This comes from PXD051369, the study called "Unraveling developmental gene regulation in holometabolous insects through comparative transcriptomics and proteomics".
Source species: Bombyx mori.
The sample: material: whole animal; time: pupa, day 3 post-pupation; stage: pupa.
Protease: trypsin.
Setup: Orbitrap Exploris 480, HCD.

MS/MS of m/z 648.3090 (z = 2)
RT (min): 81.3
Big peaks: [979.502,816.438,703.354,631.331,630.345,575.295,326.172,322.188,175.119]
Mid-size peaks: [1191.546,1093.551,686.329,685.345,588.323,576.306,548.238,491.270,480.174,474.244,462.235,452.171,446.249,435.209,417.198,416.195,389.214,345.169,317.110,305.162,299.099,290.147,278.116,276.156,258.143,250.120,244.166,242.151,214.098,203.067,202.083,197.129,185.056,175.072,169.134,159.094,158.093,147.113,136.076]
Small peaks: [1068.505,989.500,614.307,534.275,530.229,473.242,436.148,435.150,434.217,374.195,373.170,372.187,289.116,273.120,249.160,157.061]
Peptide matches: {"DSNYIQWVDR": "highly likely, 90%"}
Modifications: none | Mass error: +7.1 ppm | Share of listed intensity explained: 53% | Backbone bonds with an ion: 8 of 9 | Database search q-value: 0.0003 | Protein: Yellow-b (H9B419) | Stretches of unproven order: D1-S2
Fragment annotation: {"175.119": "y1", "816.438": "y6", "703.354": "y5", "575.295": "y4", "979.502": "y7", "317.110": "b3", "136.076": "immonium Y", "158.093": "y1-NH3", "686.329": "y5-NH3", "250.120": "int(NY-CO)", "175.072": "a2", "480.174": "b4", "389.214": "y3", "299.099": "b3-H2O", "290.147": "y2", "203.067": "b2", "685.345": "y5-H2O", "1093.551": "y8", "159.094": "immonium W", "185.056": "b2-H2O", "278.116": "int(NY)", "242.151": "int(IQ)", "202.083": "int(SN)", "273.120": "y2-NH3", "372.187": "y3-NH3", "289.116": "a3"}